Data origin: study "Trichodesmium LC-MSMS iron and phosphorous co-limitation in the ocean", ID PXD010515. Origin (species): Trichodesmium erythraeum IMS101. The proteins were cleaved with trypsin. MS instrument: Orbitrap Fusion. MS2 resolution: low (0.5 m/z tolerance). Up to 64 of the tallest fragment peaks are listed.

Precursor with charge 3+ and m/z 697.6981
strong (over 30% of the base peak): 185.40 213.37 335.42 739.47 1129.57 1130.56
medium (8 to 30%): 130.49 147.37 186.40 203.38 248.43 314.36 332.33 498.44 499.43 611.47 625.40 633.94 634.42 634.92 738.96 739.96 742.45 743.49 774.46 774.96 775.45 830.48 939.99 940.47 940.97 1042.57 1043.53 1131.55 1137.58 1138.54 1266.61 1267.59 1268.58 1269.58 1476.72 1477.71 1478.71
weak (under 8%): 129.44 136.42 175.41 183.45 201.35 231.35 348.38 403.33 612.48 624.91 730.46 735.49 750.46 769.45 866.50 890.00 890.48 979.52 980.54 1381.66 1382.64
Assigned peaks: 147.37 [y1 +K], 248.43 [y2 +T], 335.42 [y3 +S], 498.44 [y4 +Y], 611.47 [y5 +L], 742.45 [y6 +M], 1042.57 [y9 +SNV], 1129.57 [y10 +S], 1266.61 [y11 +H], 633.94 [y11²⁺], 1476.72 [y13 +PI], 738.96 [y13²⁺], 774.46 [y14²⁺ +A], 939.99 [y17²⁺ +TTE], 213.37 [b2 +IV], 314.36 [b3 +T], 231.35 [y2-NH3], 624.91 [y11-H2O²⁺], 185.40 [a2], 136.42 [Y immonium], 499.43 [y4 13C], 612.48 [y5 13C], 743.49 [y6 13C], 1130.56 [y10 13C], 1267.59 [y11 13C]
Call: IVTTEAPIHSSNVMLYSTK, 99%
Modified residues: none | Elemental formula: C92H151N23O30S | Organism: Trichodesmium erythraeum | Neutral mass: 2090.072 Da | Residues whose order the peaks leave open: I1-V2, T4-E5, P7-I8, S11-V13